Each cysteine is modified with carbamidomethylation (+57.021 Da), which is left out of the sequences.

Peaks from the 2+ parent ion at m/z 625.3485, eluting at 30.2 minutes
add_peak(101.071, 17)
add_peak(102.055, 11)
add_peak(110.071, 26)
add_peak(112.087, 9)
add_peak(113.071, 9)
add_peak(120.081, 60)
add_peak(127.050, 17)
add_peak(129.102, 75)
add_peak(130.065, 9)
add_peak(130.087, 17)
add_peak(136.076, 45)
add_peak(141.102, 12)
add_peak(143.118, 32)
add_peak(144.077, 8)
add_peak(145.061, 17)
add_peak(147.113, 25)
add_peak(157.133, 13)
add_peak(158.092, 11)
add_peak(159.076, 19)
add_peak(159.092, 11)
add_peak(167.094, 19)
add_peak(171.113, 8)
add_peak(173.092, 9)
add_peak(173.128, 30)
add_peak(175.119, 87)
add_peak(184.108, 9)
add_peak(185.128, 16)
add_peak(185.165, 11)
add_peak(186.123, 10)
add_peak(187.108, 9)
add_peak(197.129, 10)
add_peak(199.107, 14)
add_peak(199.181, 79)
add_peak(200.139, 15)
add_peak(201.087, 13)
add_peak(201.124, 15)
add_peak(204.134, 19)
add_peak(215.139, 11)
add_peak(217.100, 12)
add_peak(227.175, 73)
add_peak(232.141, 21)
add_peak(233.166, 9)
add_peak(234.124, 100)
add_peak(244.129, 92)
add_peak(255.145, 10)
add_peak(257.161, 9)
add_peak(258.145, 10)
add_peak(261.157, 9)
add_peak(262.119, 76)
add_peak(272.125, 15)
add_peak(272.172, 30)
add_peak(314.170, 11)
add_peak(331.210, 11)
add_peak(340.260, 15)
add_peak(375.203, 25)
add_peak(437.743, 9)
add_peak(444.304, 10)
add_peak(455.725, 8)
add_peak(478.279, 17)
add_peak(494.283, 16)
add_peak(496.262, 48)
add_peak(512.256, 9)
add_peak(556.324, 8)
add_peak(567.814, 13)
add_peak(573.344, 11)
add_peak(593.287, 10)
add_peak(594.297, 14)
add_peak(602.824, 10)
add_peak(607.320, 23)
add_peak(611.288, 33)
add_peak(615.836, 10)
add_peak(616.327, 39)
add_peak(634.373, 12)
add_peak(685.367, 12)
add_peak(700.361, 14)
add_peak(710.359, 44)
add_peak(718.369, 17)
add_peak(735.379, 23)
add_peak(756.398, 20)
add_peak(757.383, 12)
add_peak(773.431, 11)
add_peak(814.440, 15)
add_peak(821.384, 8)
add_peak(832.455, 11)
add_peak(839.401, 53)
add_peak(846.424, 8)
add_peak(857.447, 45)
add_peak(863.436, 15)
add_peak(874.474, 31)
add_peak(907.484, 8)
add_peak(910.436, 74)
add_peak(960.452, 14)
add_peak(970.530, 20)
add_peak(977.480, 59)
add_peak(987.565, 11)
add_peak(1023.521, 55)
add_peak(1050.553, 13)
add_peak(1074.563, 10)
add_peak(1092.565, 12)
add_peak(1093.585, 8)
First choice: LLLAEVDSHPR
Confidence: 0.99
Theoretical neutral mass: 1248.6826 Da
Precursor mass error: -0.2 ppm
Bond coverage: 8 of 10
Protein match: Vanin 2 (VNN1, A0A5F5Q314)
Position in protein: 299-309
Organism: Equus caballus
Precursor neutral mass: 1248.682 Da
Order not shown by the fragments: S8-H9
Annotation: 102.055 = imm(E), 110.071 = imm(H), 112.087 = imm(R-NH3), 158.092 = y1-NH3, 175.119 = y1, 199.181 = a2, 227.175 = b2, 255.145 = y2-NH3, 272.172 = y2, 314.170 = internal LAE, 340.260 = b3, 455.725 = y8++, 496.262 = y4, 611.288 = y5, 710.359 = y6, 821.384 = y7-H2O, 839.401 = y7, 910.436 = y8, 1023.521 = y9

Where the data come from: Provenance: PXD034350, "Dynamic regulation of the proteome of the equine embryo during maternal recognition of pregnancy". Source species: Equus caballus. The sample: material: embryo (conceptus). For digestion, trypsin was used. Mass spectrometer: Q Exactive HF. Fragmentation method: HCD.